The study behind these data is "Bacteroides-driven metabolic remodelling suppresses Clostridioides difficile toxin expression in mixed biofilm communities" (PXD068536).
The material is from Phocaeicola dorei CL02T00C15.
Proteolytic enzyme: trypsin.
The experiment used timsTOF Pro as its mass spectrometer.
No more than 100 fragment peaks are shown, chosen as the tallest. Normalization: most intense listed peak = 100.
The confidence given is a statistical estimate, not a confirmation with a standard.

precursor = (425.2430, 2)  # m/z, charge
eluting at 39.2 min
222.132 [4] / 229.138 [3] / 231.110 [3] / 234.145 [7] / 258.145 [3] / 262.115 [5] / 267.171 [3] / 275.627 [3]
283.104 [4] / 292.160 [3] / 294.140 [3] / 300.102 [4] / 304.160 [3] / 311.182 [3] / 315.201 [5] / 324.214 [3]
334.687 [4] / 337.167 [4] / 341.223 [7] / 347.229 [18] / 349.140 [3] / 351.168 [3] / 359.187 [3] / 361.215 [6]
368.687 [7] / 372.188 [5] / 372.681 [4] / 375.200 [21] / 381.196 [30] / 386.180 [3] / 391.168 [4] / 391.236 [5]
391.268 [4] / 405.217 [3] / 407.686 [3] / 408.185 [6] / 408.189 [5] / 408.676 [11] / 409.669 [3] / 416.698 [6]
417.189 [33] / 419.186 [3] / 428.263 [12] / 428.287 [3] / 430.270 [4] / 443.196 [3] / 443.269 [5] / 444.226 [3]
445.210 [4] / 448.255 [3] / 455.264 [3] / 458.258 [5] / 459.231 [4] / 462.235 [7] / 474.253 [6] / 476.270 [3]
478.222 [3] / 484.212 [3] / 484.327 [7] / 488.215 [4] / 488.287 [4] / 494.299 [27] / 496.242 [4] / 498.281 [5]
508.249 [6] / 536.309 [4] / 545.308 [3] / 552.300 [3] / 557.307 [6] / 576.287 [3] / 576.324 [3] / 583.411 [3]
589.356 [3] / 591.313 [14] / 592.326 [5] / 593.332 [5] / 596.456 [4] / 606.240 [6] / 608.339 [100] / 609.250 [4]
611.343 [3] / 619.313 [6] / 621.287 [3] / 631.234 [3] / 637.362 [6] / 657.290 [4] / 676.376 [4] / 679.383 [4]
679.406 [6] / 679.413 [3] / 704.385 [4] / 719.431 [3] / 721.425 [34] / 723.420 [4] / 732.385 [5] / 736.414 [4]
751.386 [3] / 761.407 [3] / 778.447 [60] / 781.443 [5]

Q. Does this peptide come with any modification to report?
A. No, there is none to report.

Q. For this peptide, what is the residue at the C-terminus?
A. Lysine [K].

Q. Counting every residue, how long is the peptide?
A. 8 residues in total.

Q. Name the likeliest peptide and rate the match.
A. AGINFLSK (confidence 99%)

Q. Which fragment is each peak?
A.
608.339: y5
778.447: y7
721.425: y6
494.299: y4
375.200: int. INF
347.229: y3
591.313: y5-NH3
234.145: y2
462.235: int. NFLS
361.215: y6^2+
488.287: int. INFL

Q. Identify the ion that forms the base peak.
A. The peak at m/z 608.339 belongs to y5, i.e. the last 5 residues (NFLSK), charge 1+.